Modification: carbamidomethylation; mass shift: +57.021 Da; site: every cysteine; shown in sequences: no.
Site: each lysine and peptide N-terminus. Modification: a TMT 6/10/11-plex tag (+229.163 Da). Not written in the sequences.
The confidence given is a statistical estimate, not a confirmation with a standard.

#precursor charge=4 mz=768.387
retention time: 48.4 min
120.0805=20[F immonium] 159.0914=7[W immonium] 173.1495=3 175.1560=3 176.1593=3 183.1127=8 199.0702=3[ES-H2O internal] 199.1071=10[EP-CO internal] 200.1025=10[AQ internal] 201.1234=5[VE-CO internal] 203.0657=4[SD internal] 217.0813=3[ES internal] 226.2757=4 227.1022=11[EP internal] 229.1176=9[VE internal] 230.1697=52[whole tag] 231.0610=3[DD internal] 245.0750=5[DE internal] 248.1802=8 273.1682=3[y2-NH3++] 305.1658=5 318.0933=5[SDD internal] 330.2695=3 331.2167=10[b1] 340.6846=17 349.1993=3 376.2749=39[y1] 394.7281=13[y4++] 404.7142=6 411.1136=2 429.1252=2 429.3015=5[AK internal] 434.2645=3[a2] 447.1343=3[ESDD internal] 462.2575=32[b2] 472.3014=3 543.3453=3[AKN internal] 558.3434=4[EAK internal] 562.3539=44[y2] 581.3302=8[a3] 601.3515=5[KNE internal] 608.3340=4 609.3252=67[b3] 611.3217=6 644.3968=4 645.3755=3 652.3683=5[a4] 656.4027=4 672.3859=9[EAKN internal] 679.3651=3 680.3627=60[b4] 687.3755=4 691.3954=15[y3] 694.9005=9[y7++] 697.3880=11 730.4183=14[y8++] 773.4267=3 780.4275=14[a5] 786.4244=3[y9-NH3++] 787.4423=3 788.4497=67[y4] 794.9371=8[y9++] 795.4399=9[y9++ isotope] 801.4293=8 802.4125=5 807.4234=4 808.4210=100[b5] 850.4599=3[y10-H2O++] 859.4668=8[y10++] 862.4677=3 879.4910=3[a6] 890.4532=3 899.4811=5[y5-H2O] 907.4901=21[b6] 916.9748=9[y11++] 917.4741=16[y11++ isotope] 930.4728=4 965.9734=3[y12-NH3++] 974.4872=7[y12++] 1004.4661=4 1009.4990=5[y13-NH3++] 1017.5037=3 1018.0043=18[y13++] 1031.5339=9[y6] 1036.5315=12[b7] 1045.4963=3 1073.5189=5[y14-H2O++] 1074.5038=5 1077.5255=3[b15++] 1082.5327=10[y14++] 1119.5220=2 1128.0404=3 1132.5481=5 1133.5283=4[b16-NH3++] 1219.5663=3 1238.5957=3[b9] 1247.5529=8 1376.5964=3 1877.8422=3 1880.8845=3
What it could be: {"TMFAQVESDDEEAKNEPEWK": 0.99}
Mods: only the fixed ones; Calculated mass: 3069.5210 Da; Matched intensity: 82%; Bonds covered: 19 of 19; Protein match: WD repeat-containing protein 70 (WDR70, Q9NW82); Location: 631-650

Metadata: The sample under study is from Homo sapiens. The sample: strain: SaOS-2; material: osteosarcoma cells; tmt mix: MST4 overexpression and empty vector control, three replicates each. Proteolysis: trypsin. Setup: Orbitrap Fusion, HCD.